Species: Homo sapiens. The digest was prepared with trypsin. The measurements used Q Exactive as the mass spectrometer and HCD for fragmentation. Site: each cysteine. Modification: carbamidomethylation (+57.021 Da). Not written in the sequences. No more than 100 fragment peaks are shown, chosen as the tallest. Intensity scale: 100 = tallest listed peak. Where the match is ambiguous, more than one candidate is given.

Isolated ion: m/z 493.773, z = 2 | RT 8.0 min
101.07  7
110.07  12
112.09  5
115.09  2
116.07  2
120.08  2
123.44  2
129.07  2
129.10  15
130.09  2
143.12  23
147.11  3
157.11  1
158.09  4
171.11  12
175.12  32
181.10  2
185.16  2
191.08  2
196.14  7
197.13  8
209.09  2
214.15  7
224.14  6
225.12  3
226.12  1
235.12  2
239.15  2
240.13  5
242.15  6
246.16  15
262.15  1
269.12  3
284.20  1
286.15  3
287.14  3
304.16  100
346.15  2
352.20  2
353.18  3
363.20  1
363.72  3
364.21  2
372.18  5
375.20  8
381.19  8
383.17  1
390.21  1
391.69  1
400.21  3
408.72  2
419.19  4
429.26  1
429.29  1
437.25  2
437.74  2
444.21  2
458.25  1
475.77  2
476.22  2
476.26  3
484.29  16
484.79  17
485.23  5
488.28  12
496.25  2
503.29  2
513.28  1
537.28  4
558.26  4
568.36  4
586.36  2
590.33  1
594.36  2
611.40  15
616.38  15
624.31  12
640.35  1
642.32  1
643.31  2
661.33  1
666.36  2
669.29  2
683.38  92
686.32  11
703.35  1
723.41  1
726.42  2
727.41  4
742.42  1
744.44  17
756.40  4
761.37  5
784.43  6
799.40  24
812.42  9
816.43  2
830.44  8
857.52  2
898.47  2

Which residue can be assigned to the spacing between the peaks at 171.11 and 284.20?
Gap: 113.09 | Match: leucine or isoleucine (L/I) | Residue mass: 113.08

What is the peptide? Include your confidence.
- AVLQRDER (99%)

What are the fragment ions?
175.12 [y1], 304.16 [y2], 419.19 [y3], 703.35 [y5], 816.43 [y6], 408.72 [y6^2], 458.25 [y7^2], 171.11 [b2], 284.20 [b3], 568.36 [b5], 683.38 [b6], 812.42 [b7], 157.11 [y1-H2O], 158.09 [y1-NH3], 286.15 [y2-H2O], 287.14 [y2-NH3], 558.26 [y4-NH3], 686.32 [y5-NH3], 799.40 [y6-NH3], 400.21 [y6-NH3^2], 898.47 [y7-NH3], 666.36 [b6-NH3], 143.12 [a2], 784.43 [a7], 214.15 [int. LQ-CO], 242.15 [int. LQ], 513.28 [int. LQRD], 101.07 [immonium Q], 112.09 [immonium R-NH3]

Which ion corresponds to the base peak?
It is y2 at m/z 304.16: the last 2 residues (ER), charge 1+.

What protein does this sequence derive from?
Protein farnesyltransferase/geranylgeranyltransferase type-1 subunit alpha (FNTA, P49354), residues 105 to 112.